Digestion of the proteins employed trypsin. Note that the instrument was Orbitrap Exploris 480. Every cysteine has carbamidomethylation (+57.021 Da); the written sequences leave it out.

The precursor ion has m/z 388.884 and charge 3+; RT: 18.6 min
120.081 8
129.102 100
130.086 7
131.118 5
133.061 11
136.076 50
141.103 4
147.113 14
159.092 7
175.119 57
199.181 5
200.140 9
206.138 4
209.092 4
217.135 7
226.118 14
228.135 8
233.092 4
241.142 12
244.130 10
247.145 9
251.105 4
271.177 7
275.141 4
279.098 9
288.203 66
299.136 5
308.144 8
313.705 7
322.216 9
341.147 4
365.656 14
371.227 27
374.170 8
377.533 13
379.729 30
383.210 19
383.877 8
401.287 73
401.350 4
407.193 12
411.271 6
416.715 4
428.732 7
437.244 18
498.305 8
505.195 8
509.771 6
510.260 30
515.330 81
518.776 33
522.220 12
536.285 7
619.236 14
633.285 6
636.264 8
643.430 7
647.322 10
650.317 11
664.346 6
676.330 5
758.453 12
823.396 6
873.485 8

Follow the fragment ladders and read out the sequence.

Converting the precursor at m/z 388.884 (3+) to neutral mass gives 1163.630 Da.

We read the y series from the C-terminus, starting from water plus a proton (19.018):
y1 175.119: +156.101 = R
y2 288.203: +113.084 = L/I
y3 401.287: +113.084 = L/I
y4 515.330: +114.043 = N
y5 643.430: +128.100 = K
y6 758.453: +115.023 = D
y7 873.485: +115.032 = D
From the last y ion to the intact peptide (MH+): 291.15 = tentatively K + Y, order unknown

Reading from the N-terminal end, the b series starts at a proton (1.007):
b? 407.193: +406.186 = a gap (residues unknown)
b? 522.220: +115.027 = D
b? 650.317: +128.097 = K

Combined: <291.15>DDKNLLR. These steps give only the mass of each gap. L stands for leucine or isoleucine, which have the same mass.

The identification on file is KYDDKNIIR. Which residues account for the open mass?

- KY: calculated 291.158, observed 291.15
Peptide mass: 1163.630 Da (calculated).

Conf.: confident
Fragment annotation:
ion	m/z
Y immonium	136.076
y1	175.119
internal NI-CO	200.140
internal NI	228.135
internal DK	244.130
internal YD-CO	251.105
y2-NH3	271.177
b2-NH3	275.141
internal YD	279.098
y2	288.203
y5-NH3 2+	313.705
y5 2+	322.216
b6-NH3 2+	374.170
y6 2+	379.729
parent-NH3 3+	383.210
y3	401.287
b3	407.193
y7-NH3 2+	428.732
y7 2+	437.244
y4-NH3	498.305
b4-NH3	505.195
y8-H2O 2+	509.771
y8-NH3 2+	510.260
y4	515.330
y8 2+	518.776
b4	522.220
b5-NH3	633.285
y5	643.430
b5	650.317
y6	758.453
y7	873.485